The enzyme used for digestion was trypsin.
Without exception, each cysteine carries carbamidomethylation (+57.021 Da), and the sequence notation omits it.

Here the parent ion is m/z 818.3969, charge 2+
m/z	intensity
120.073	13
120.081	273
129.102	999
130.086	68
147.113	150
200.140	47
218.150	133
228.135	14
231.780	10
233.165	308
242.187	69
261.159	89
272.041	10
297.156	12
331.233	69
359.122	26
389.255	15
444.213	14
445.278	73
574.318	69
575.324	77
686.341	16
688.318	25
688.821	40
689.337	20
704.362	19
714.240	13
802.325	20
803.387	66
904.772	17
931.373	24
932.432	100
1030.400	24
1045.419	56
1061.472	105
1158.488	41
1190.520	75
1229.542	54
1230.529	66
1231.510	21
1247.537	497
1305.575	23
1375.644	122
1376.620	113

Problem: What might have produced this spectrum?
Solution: FLKGEEENDENLAK
Posterior probability: 99%

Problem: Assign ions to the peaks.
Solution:
* 129.102 = y1-H2O+
* 1247.537 = y11+
* 233.165 = a2+
* 120.081 = imm(F)
* 147.113 = y1+
* 218.150 = y2+
* 1375.644 = y12+
* 1061.472 = y9+
* 932.432 = y8+
* 261.159 = b2+
* 575.324 = b5+
* 1190.520 = y10+
* 445.278 = y4+
* 574.318 = y5+
* 242.187 = internal LK
* 331.233 = y3+
* 130.086 = y1-NH3+
* 803.387 = y7+
* 1229.542 = y11-H2O+
* 200.140 = y2-H2O+
* 688.821 = y12++ isotope
* 359.122 = internal END
* 688.318 = y12++
* 1305.575 = b11+
* 689.337 = y6+
* 704.362 = b6+
* 686.341 = b6-H2O+
* 389.255 = b3+
* 228.135 = internal NL

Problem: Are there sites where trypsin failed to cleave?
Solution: Missed sites: 1, after K3.

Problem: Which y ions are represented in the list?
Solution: y1, y2, y3, y4, y5, y6, y7, y8, y9, y10, y11 and y12.

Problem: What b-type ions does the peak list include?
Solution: b2, b3, b5, b6 and b11.